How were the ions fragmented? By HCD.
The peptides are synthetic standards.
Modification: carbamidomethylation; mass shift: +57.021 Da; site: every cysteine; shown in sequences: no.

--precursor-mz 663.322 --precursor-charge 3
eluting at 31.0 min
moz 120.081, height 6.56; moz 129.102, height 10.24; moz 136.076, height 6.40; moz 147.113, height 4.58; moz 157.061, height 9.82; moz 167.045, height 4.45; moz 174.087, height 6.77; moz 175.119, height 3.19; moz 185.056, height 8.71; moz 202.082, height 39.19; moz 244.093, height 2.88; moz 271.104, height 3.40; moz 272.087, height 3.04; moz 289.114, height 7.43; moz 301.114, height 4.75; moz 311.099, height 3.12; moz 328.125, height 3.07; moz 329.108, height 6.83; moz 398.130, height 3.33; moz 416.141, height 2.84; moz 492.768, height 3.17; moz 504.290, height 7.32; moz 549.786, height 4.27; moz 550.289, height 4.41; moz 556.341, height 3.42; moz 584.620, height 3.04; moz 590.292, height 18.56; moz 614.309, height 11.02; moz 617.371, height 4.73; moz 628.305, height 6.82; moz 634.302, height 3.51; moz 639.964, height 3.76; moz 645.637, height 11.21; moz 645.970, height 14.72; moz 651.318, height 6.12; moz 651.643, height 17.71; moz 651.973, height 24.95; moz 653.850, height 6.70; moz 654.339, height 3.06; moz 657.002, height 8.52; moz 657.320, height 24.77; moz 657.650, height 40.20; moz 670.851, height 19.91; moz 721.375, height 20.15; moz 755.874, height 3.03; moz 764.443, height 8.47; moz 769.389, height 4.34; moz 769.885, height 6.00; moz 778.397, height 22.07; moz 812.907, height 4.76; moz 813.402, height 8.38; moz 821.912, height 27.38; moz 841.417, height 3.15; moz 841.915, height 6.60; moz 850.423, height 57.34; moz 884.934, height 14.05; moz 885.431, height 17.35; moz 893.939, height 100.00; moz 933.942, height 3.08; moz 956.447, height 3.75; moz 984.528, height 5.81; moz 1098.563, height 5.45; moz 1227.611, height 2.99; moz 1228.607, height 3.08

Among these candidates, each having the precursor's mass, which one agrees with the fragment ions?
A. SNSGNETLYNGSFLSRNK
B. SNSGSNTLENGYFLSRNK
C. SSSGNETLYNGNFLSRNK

B, i.e. SNSGSNTLENGYFLSRNK.

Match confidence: near certain, 99%
Annotation: 120.081 -> imm. F; 129.102 -> y1-H2O; 136.076 -> imm. Y; 147.113 -> y1; 174.087 -> a2; 185.056 -> b2-NH3; 202.082 -> b2; 244.093 -> int EN; 271.104 -> b3-H2O; 272.087 -> b3-NH3; 289.114 -> b3; 301.114 -> int ENG; 328.125 -> b4-H2O; 329.108 -> b4-NH3; 416.141 -> b5-NH3; 492.768 -> y8²⁺; 504.290 -> y4; 549.786 -> y9²⁺; 550.289 -> y9²⁺ M+1; 614.309 -> y10²⁺; 617.371 -> y5; 657.320 -> precursor-H2O³⁺; 657.650 -> precursor-NH3³⁺; 670.851 -> y11²⁺; 721.375 -> y12²⁺; 764.443 -> y6; 769.389 -> y13-H2O²⁺; 769.885 -> y13-NH3²⁺; 778.397 -> y13²⁺; 812.907 -> y14-H2O²⁺; 813.402 -> y14-NH3²⁺; 821.912 -> y14²⁺; 841.417 -> y15-H2O²⁺; 841.915 -> y15-NH3²⁺; 850.423 -> y15²⁺; 884.934 -> y16-H2O²⁺; 885.431 -> y16-NH3²⁺; 893.939 -> y16²⁺; 984.528 -> y8; 1098.563 -> y9; 1227.611 -> y10; 1228.607 -> y10 M+1